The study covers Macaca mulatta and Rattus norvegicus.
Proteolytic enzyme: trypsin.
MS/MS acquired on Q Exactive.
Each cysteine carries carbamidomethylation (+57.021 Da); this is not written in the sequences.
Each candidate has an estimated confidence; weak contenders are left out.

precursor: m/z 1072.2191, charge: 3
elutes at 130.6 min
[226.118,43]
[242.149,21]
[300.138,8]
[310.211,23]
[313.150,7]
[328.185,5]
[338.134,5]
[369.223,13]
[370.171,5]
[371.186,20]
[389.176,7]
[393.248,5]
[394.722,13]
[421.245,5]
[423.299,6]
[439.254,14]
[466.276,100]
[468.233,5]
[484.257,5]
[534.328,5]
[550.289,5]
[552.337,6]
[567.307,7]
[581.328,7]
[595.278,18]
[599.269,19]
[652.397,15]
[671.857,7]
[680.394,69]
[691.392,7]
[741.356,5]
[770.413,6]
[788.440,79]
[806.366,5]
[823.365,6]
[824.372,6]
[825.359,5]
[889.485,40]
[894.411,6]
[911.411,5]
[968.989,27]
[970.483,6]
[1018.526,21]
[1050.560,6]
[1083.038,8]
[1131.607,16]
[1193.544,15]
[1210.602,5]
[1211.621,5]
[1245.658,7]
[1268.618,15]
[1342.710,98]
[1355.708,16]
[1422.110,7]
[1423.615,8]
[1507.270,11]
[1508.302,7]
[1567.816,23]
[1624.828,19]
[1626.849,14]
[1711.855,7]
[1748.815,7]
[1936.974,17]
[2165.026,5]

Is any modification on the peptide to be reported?
Nope.

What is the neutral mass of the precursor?
Neutral mass: 3213.635 Da; formula: (m/z − 1.00728) × 3.

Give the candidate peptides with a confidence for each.
LQEPLVPMAAPMPQSGPQPNLETPPQPPPR
Assignment confidence: 99%

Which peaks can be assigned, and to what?
y4 466.276 | y12 1342.710 | y7 788.440 | b6 680.394 | int PQ 226.118 | y8 889.485 | y18²⁺ 968.989 | y14 1567.816 | int PLV 310.211 | y9 1018.526 | b2 242.149 | b3 371.186 | y15 1624.828 | int PMAAPM 599.269 | int PQSGPQ 595.278 | y18 1936.974 | y10 1131.607 | a6 652.397 | int EPLV 439.254 | y3 369.223 | y7²⁺ 394.722 | int PMA 300.138 | y20²⁺ 1083.038 | int PQS 313.150 | b5 581.328 | y16 1711.855 | y11 1245.658 | y6 691.392 | y12²⁺ 671.857 | b10 1050.560 | y23-H2O²⁺ 1210.602 | int PQSG 370.171

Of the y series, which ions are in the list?
y3, y4, y6, y7, y8, y9, y10, y11, y12, y14, y15, y16, y18 and y20.

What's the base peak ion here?
You are looking at y4 at m/z 466.276, which corresponds to the last 4 residues (PPPR), charge 1+.

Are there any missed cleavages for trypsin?
Count: 0.